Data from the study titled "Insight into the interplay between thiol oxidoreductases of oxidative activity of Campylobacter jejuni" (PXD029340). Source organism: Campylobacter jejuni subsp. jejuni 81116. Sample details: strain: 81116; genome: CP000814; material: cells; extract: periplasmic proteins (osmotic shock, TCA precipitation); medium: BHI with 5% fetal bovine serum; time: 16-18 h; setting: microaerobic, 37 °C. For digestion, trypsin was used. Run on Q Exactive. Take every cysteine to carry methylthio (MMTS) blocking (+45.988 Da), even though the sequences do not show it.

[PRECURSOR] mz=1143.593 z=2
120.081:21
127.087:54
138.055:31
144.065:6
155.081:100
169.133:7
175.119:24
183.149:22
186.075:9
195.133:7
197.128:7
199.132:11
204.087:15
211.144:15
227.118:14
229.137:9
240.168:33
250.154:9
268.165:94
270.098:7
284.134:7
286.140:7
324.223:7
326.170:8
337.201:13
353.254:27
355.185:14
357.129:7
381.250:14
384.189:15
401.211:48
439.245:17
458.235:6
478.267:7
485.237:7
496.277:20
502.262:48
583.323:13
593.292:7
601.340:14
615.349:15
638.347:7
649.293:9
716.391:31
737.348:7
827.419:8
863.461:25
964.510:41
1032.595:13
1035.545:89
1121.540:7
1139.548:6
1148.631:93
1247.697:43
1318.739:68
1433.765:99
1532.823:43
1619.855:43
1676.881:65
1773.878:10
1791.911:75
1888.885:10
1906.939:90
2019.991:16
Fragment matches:
155.081,b2
1433.765,y13
268.165,b3
1148.631,y10
1035.545,y9
1318.739,y12
1676.881,y16
127.087,a2
401.211,y3
502.262,y4
1619.855,y15
1247.697,y11
1532.823,y14
964.510,y8
240.168,a3
716.391,y6
353.254,a4
863.461,y7
175.119,y1
183.149,int. PL-CO
120.081,imm. F
496.277,b5
615.349,y5
384.189,y3-NH3
211.144,int. PL
381.250,b4
250.154,b3-H2O
593.292,b6-NH3
478.267,b5-H2O
737.348,b8-NH3
1121.540,b12-NH3
286.140,int. VDA
485.237,y4-NH3
Sequences that fit:
1) GPLLDNGSVDAVIATFTITPER [probable, 90%]
Modifications: none; Calculated monoisotopic mass: 2285.1903 Da; Explained intensity: 72%; Backbone bonds with an ion: 19 of 21; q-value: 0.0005; From protein: Major cell-binding factor (peb1A, Q0P9X8); Location: 94-115; Observed mass: 2285.171 Da